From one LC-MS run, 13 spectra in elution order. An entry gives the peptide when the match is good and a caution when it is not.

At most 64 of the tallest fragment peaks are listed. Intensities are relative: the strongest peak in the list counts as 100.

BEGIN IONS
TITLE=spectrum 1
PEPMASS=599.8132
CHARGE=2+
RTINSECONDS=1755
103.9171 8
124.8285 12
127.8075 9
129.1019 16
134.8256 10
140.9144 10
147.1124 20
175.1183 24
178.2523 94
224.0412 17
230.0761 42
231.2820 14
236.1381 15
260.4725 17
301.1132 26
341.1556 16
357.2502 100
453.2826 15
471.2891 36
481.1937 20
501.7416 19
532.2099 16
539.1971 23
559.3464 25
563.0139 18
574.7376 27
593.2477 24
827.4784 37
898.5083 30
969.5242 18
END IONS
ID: NDAASAGHISKK, 90%
Monoisotopic mass: 1197.6102 Da
Backbone bonds with an ion: 4 of 11
Order not shown by the fragments: N1-D2, S5-K11
Peaks accounted for: 147.1124 y1, 827.4784 y8, 898.5083 y9, 230.0761 b2, 301.1132 b3, 129.1019 y1-H2O

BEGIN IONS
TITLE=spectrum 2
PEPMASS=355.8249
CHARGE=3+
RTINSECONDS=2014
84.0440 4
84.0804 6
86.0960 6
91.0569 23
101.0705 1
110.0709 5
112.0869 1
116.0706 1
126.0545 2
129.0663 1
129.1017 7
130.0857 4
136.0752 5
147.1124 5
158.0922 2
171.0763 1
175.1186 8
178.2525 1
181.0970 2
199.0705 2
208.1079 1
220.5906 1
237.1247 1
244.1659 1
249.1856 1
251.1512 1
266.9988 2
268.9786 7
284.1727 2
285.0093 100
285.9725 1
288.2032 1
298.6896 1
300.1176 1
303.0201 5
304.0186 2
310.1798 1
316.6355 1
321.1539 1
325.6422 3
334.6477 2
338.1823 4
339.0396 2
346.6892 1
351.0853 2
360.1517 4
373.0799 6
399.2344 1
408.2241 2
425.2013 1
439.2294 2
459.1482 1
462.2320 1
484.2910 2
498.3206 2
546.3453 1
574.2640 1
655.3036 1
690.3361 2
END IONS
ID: ESGHDTTYR, 90%
Monoisotopic mass: 1064.4523 Da
Backbone bonds with an ion: 4 of 8
Order not shown by the fragments: E1-H4, D5-T6
Peaks accounted for: 175.1186 y1, 338.1823 y2, 439.2294 y3, 655.3036 y5, 158.0922 y1-NH3, 321.1539 y2-NH3, 199.0705 b2-H2O, 84.0440 immonium E-H2O, 110.0709 immonium H, 112.0869 immonium R-NH3, 136.0752 immonium Y

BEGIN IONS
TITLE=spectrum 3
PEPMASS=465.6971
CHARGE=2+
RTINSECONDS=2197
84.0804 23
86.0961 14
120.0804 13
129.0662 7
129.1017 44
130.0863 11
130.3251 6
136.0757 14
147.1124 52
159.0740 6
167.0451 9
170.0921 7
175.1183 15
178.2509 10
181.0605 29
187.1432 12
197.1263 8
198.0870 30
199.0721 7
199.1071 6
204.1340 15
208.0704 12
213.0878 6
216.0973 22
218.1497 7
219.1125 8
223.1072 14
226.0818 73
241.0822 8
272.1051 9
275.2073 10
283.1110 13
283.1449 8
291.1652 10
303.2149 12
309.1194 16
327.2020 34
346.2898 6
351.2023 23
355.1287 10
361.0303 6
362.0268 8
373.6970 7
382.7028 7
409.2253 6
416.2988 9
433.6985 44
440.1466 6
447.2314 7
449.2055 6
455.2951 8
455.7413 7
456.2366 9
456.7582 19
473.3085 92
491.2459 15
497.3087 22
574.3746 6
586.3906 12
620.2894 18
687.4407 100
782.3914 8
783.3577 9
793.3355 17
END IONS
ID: M(+15.99)YEEASGK, 90%
Monoisotopic mass: 929.3800 Da
Backbone bonds with an ion: 6 of 7
Order not shown by the fragments: E4-A5
Peaks accounted for: 147.1124 y1, 204.1340 y2, 291.1652 y3, 491.2459 y5, 620.2894 y6, 783.3577 y7, 440.1466 b3, 129.1017 y1-H2O, 130.0863 y1-NH3, 283.1110 a2, 433.6985 precursor-CH4SO^2+, 84.0804 immonium K-NH3, 136.0757 immonium Y

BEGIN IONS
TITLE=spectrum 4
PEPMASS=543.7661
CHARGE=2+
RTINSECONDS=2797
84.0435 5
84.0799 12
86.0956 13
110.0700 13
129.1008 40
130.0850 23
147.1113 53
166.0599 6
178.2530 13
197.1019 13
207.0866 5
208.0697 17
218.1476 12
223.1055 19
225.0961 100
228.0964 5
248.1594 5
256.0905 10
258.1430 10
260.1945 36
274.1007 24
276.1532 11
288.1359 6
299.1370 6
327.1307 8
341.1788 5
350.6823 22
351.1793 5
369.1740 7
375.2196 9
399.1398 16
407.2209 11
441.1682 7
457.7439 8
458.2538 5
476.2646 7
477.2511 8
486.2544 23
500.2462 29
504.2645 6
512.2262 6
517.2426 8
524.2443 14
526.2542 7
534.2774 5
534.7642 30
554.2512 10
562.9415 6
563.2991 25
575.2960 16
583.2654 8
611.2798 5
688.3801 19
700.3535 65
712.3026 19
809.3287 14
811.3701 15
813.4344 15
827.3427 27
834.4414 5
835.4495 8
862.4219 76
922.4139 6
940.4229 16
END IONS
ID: SHC[+71.0371]IAEVEK, 90%
Peaks accounted for: 147.1113 y1, 276.1532 y2, 375.2196 y3, 504.2645 y4, 575.2960 y5, 688.3801 y6, 862.4219 y7, 500.2462 y8^2+, 225.0961 b2, 399.1398 b3, 512.2262 b4, 583.2654 b5, 712.3026 b6, 811.3701 b7, 940.4229 b8, 129.1008 y1-H2O, 130.0850 y1-NH3, 258.1430 y2-H2O, 486.2544 y4-H2O, 207.0866 b2-H2O, 922.4139 b8-H2O, 197.1019 a2, 534.7642 precursor-H2O^2+, 288.1359 C[+71.0371]I internal, 84.0435 immonium E-H2O, 84.0799 immonium K-NH3, 86.0956 immonium L/I, 110.0700 immonium H
Looks chimeric with: DGTIHSSELK (2+, m/z 543.77): 260.1945 y2, 274.1007 b3, 476.2646 y4, 524.2443 b5, 563.2991 y5, 700.3535 y6, 813.4344 y7, 827.3427 b8

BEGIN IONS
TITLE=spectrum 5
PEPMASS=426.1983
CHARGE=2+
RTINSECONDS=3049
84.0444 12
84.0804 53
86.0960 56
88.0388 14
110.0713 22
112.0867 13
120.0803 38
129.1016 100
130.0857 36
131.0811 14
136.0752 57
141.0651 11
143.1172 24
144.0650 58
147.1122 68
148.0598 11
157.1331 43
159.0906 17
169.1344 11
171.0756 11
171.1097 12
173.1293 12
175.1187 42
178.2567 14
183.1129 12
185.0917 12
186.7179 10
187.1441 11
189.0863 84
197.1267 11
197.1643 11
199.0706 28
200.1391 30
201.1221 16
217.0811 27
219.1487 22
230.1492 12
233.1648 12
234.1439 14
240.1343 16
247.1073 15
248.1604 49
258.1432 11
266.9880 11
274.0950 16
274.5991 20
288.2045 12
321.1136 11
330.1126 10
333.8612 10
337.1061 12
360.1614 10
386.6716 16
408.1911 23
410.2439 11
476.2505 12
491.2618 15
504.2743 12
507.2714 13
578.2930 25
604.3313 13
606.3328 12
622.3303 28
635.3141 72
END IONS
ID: DTGSGWTK, 95%
Monoisotopic mass: 850.3821 Da
Backbone bonds with an ion: 5 of 7
Order not shown by the fragments: D1-T2, G5-W6
Peaks accounted for: 147.1122 y1, 248.1604 y2, 491.2618 y4, 578.2930 y5, 635.3141 y6, 217.0811 b2, 129.1016 y1-H2O, 130.0857 y1-NH3, 230.1492 y2-H2O, 199.0706 b2-H2O, 88.0388 a1, 189.0863 a2, 84.0804 immonium K-NH3, 159.0906 immonium W

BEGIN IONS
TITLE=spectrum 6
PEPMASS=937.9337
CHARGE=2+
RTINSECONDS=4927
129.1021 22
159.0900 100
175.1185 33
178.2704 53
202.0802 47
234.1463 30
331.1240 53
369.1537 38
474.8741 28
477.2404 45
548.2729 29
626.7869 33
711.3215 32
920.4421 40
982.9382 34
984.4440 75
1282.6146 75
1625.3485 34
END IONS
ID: SNEYVANIC[+71.0371]VYADQSK, 90%
Peaks accounted for: 234.1463 y2, 548.2729 y5, 711.3215 y6, 984.4440 y8, 1282.6146 y11, 202.0802 b2, 331.1240 b3, 129.1021 y1-H2O

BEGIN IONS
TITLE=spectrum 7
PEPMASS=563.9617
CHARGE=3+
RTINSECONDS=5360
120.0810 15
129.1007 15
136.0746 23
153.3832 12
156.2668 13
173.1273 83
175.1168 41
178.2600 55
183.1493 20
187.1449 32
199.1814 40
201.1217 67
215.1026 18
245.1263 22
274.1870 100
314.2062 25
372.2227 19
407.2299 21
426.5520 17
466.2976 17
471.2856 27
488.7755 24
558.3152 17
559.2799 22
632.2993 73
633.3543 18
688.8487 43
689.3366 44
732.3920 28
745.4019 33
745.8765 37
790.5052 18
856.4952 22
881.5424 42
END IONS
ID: SLLIGELDHHWDVR, 90%
Monoisotopic mass: 1688.8635 Da
Backbone bonds with an ion: 5 of 13
Order not shown by the fragments: S1-L2, G5-D12
Peaks accounted for: 175.1168 y1, 274.1870 y2, 632.2993 y10^2+, 688.8487 y11^2+, 201.1217 b2, 314.2062 b3, 466.2976 b5-H2O, 173.1273 a2, 215.1026 DV internal

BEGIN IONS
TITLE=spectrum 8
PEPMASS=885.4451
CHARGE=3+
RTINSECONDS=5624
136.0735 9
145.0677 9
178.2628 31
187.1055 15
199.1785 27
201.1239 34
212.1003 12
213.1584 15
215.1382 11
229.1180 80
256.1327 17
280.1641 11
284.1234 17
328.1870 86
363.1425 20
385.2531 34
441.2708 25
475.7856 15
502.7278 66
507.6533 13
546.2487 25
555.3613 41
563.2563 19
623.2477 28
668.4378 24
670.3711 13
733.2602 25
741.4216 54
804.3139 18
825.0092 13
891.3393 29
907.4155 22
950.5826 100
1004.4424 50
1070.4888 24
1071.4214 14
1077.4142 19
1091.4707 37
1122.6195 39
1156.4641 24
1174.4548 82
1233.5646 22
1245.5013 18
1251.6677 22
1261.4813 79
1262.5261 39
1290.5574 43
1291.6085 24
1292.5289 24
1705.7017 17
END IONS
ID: LIENADHNYYGIEGDPNALGLPIR, 90%
Monoisotopic mass: 2653.3136 Da
Backbone bonds with an ion: 10 of 23
Order not shown by the fragments: L1-N8, G14-D15, P16-A18, G20-L21, P22-R24
Peaks accounted for: 385.2531 y3, 555.3613 y5, 668.4378 y6, 950.5826 y9, 475.7856 y9^2+, 1122.6195 y11, 1251.6677 y12, 907.4155 b8, 1070.4888 b9, 1233.5646 b10, 1290.5574 b11, 199.1785 a2, 136.0735 immonium Y

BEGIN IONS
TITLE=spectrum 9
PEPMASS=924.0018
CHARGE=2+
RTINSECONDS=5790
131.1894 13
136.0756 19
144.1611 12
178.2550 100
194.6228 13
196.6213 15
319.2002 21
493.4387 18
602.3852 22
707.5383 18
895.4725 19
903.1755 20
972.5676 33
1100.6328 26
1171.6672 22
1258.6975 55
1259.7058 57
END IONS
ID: AVSSMISAQVAAEGLIATK, 90%
Monoisotopic mass: 1845.9870 Da
Backbone bonds with an ion: 6 of 18
Order not shown by the fragments: A1-I6, V10-E13, G14-I16, A17-K19
Peaks accounted for: 319.2002 y3, 602.3852 y6, 972.5676 y10, 1100.6328 y11, 1171.6672 y12, 1258.6975 y13, 1259.7058 y13 iso1

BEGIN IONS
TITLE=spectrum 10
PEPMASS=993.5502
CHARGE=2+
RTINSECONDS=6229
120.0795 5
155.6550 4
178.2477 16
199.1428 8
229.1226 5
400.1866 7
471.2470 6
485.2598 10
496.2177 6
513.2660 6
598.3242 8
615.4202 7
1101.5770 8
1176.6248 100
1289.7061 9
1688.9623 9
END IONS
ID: VVVNGDLIPYEGDLIITR, 60%
Peaks accounted for: 615.4202 y5, 1176.6248 y10, 1289.7061 y11, 199.1428 b2

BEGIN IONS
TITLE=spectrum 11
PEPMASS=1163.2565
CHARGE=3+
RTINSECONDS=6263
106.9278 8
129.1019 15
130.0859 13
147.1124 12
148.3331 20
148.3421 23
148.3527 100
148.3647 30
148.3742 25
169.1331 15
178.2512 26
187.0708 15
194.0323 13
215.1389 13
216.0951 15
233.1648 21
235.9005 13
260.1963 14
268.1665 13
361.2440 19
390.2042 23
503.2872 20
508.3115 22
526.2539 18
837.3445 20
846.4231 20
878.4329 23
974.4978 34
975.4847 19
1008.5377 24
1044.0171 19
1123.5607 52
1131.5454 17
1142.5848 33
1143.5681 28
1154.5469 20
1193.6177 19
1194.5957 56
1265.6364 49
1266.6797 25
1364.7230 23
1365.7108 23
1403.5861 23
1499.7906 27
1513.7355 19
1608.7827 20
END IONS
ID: FIELSQQQPAPVEAEITGGEVAANGDNTLFTIK, 90%
Monoisotopic mass: 3486.7518 Da
Backbone bonds with an ion: 12 of 32
Order not shown by the fragments: F1-E3, S5-Q7, P9-A10, P11-A14, E15-A22, A23-N24, G25-L29
Peaks accounted for: 147.1124 y1, 260.1963 y2, 361.2440 y3, 508.3115 y4, 1008.5377 y9, 1193.6177 y11, 975.4847 y19^2+, 390.2042 b3, 503.2872 b4, 846.4231 b7, 974.4978 b8, 1142.5848 b10, 129.1019 y1-H2O, 130.0859 y1-NH3, 233.1648 a2, 268.1665 APV internal, 526.2539 PVEAE internal

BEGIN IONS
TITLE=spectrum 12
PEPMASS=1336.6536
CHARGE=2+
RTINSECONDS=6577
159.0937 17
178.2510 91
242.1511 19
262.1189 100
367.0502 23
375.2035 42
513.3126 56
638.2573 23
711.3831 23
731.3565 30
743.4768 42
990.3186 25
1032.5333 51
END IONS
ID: FNIQPTWSFNELYSTINNELNK, 60%
Peaks accounted for: 731.3565 y6, 1032.5333 y9, 262.1189 b2, 375.2035 b3, 242.1511 IQ internal, 159.0937 immonium W

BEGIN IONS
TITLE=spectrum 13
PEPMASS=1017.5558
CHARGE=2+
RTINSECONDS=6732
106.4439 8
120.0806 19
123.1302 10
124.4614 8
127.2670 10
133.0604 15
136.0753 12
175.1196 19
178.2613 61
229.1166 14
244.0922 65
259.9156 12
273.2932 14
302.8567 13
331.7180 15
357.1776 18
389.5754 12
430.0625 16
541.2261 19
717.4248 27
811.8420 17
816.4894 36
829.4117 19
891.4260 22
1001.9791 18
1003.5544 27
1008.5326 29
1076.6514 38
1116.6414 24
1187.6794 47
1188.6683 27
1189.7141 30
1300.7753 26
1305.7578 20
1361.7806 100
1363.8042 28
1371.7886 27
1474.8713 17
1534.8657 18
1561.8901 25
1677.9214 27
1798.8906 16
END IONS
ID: QVQGSYAIALETLQLLMR, 90%
Monoisotopic mass: 2033.0979 Da
Backbone bonds with an ion: 7 of 17
Order not shown by the fragments: Q1-S5, E11-M17
Peaks accounted for: 175.1196 y1, 1003.5544 y8, 1116.6414 y9, 1187.6794 y10, 1300.7753 y11, 1371.7886 y12, 1534.8657 y13, 829.4117 b8-H2O, 1008.5326 precursor-H2O^2+, 136.0753 immonium Y
Looks chimeric with: DQLDSIGDLFIVQLSTIR (2+, m/z 1017.05): 244.0922 b2, 357.1776 b3, 717.4248 y6, 816.4894 y7, 1076.6514 y9, 1361.7806 y12, 1561.8901 y14

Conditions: The sample: organism: Saccharomyces cerevisiae. Proteins were digested with trypsin. How were the ions fragmented? By HCD.